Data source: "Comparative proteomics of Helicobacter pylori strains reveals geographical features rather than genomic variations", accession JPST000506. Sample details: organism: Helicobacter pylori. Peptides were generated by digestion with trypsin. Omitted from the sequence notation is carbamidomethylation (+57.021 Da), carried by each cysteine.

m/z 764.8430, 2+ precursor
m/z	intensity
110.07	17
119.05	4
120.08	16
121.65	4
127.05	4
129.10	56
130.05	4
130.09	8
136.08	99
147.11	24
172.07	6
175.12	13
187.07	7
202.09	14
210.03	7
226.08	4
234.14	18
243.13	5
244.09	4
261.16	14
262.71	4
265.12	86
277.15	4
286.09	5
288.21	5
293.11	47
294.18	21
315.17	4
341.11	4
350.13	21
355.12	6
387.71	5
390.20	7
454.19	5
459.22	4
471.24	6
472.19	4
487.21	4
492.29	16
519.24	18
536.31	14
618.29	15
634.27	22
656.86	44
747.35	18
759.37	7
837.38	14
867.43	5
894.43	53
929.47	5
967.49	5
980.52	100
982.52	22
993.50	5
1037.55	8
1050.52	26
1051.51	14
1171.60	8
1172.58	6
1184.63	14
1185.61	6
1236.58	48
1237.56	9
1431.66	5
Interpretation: YEGEGVFLDQ(+0.98)ENK 99%
Modified residues: deamidation on Q10 | Elemental formula: C67H97N15O26 | Mass error: -1.0 ppm | Share of listed intensity explained: 54% | Bonds covered: 11 of 12 | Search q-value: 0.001 | Order taken from the database: Y1-E2
Interpreted peaks:
110.07	17	unknown
119.05	4	unknown
120.08	16	Imm-F
121.65	4	unknown
127.05	4	unknown
129.10	56	y1-H2O+
130.05	4	unknown
130.09	8	y1-NH3+
136.08	99	Imm-Y
147.11	24	y1+
172.07	6	unknown
175.12	13	unknown
187.07	7	internal EG
202.09	14	unknown
210.03	7	unknown
226.08	4	internal EN-H2O
234.14	18	unknown
243.13	5	unknown
244.09	4	internal EN
261.16	14	y2+
262.71	4	unknown
265.12	86	a2+
277.15	4	unknown
286.09	5	unknown
288.21	5	unknown
293.11	47	b2+
294.18	21	unknown
315.17	4	unknown
341.11	4	unknown
350.13	21	b3+
355.12	6	unknown
387.71	5	unknown
390.20	7	y3+
454.19	5	unknown
459.22	4	unknown
471.24	6	unknown
472.19	4	unknown
487.21	4	internal LDQ(+0.98)E
492.29	16	unknown
519.24	18	y4+
536.31	14	unknown
618.29	15	unknown
634.27	22	y5+
656.86	44	unknown
747.35	18	y6+
759.37	7	unknown
837.38	14	unknown
867.43	5	unknown
894.43	53	y7+
929.47	5	unknown
967.49	5	unknown
980.52	100	unknown
982.52	22	unknown
993.50	5	y8+
1037.55	8	unknown
1050.52	26	y9+
1051.51	14	unknown
1171.60	8	unknown
1172.58	6	unknown
1184.63	14	unknown
1185.61	6	unknown
1236.58	48	y11+
1237.56	9	unknown
1431.66	5	unknown